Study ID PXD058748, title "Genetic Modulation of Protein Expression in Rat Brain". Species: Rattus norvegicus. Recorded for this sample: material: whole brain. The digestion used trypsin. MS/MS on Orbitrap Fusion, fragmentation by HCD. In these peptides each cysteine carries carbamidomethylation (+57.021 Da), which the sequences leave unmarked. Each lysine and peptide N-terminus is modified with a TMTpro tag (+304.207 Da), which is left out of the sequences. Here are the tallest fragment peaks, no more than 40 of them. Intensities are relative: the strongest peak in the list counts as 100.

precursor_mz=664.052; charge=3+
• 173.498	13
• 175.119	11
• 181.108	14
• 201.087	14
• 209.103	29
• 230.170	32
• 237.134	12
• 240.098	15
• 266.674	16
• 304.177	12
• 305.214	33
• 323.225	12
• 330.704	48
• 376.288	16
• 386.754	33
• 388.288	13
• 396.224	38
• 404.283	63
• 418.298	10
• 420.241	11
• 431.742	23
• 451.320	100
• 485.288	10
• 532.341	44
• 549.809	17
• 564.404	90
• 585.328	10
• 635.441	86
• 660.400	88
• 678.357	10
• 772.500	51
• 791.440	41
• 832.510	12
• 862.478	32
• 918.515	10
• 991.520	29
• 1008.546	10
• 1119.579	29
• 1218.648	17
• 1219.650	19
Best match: VQQMAEQVHALK
Est. probability: 99%
Other possibilities: nothing close
Modified residues: only the fixed ones
Chemical formula: C75[13C]14H150N20[15N]4O24S
Monoisotopic mass: 1989.1327 Da
Cleavages seen: 11 of 11
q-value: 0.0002
Source protein: Golgin subfamily A member 2 (Golga2, Q62839)
Observed mass: 1989.134 Da
Marked peaks:
181.108,int HA-CO
201.087,int AE
209.103,int HA
237.134,int VH
305.214,whole tag
376.288,a1+
386.754,y4++
404.283,b1+
451.320,y1+
532.341,b2+
564.404,y2+
635.441,y3+
660.400,b3+
678.357,b9++
772.500,y4+
791.440,b4+
862.478,b5+
991.520,b6+
1119.579,b7+
1218.648,b8+
1219.650,b8+ 13C